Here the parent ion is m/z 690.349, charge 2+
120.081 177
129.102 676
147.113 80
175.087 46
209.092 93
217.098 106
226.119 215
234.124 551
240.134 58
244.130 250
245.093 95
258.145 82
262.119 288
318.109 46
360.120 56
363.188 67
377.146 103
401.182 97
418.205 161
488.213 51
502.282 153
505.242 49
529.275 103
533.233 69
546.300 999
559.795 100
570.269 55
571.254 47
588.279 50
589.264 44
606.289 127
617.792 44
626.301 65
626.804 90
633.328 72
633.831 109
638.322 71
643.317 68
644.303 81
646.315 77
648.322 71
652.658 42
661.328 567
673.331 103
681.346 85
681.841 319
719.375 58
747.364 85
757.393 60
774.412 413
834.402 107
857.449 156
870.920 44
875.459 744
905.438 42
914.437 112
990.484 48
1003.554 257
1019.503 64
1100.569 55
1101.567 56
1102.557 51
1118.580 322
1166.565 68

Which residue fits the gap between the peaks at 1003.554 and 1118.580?
Here the gap is 115.026, a match for aspartate (D) with its residue mass of 115.027.

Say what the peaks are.
147.11 y(1), 546.30 y(4), 661.33 y(5), 774.41 y(6), 875.46 y(7), 1003.55 y(8), 502.28 y(8)++, 1118.58 y(9), 559.80 y(9)++, 633.33 y(10)++, 262.12 b(2), 377.15 b(3), 505.24 b(4), 606.29 b(5), 719.38 b(6), 834.40 b(7), 129.10 y(1)-H2O, 258.15 y(2)-H2O, 529.28 y(4)-NH3, 643.32 y(5)-H2O, 644.30 y(5)-NH3, 857.45 y(7)-H2O, 1100.57 y(9)-H2O, 245.09 b(2)-NH3, 360.12 b(3)-NH3, 488.21 b(4)-NH3, 588.28 b(5)-H2O, 589.26 b(5)-NH3, 234.12 a(2), 681.35 parent-H2O++, 681.84 parent-NH3++, 244.13 int(DK), 120.08 F immonium, 633.83 y(10)++ isotope, 1101.57 y(9)-H2O isotope, 1102.56 y(9)-H2O 2nd isotope

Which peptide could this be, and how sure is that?
NFDKTLN[+0.9840]NREK
Probability: 99%

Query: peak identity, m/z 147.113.
m/z 147.113 = y(1); the last residue (K), charge 1+.